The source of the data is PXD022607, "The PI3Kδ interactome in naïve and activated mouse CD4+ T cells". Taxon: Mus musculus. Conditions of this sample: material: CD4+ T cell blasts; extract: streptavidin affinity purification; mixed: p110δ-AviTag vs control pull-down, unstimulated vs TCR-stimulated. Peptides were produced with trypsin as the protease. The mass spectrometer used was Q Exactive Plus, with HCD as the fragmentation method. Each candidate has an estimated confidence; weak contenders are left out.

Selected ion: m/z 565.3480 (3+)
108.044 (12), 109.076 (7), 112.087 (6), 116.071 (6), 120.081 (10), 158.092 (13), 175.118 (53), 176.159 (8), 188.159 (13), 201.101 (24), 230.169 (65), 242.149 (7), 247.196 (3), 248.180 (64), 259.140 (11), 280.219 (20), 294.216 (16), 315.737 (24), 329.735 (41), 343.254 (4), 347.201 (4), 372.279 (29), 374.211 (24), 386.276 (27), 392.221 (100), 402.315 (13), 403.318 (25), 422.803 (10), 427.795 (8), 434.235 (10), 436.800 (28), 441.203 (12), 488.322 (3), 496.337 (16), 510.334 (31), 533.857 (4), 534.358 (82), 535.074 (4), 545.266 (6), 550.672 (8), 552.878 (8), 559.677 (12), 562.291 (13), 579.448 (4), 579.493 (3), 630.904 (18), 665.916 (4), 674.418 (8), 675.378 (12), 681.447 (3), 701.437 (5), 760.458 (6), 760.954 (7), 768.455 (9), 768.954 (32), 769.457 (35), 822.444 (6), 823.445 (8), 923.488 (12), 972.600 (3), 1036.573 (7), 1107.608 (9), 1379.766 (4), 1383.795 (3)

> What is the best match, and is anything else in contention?
1. (tmt)-K(tmt)AITFLQSATR: 99%

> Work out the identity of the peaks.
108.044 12 none
109.076 7 none
112.087 6 imm R-NH3
116.071 6 none
120.081 10 imm F
158.092 13 y1-NH3
175.118 53 y1
176.159 8 none
188.159 13 none
201.101 24 none
230.169 65 whole tag
242.149 7 none
247.196 3 none
248.180 64 none
259.140 11 y2-NH3
280.219 20 none
294.216 16 b1++
315.737 24 none
329.735 41 b2++
343.254 4 none
347.201 4 y3
372.279 29 none
374.211 24 none
386.276 27 b3++
392.221 100 none
402.315 13 none
403.318 25 none
422.803 10 none
427.795 8 b4-H2O++
434.235 10 y4
436.800 28 b4++
441.203 12 none
488.322 3 none
496.337 16 none
510.334 31 b5++
533.857 4 none
534.358 82 none
535.074 4 none
545.266 6 y5-NH3
550.672 8 none
552.878 8 none
559.677 12 precursor-NH3+++
562.291 13 y5
579.448 4 none
579.493 3 none
630.904 18 b7++
665.916 4 none
674.418 8 b8++
675.378 12 y6
681.447 3 none
701.437 5 none
760.458 6 b10++
760.954 7 b10++ isotope
768.455 9 none
768.954 32 none
769.457 35 none
822.444 6 y7
823.445 8 none
923.488 12 y8
972.600 3 none
1036.573 7 y9
1107.608 9 y10
1379.766 4 none
1383.795 3 none

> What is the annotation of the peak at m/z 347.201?
That's y3 at m/z 347.201, in other words the last 3 residues (ATR), charge 1+.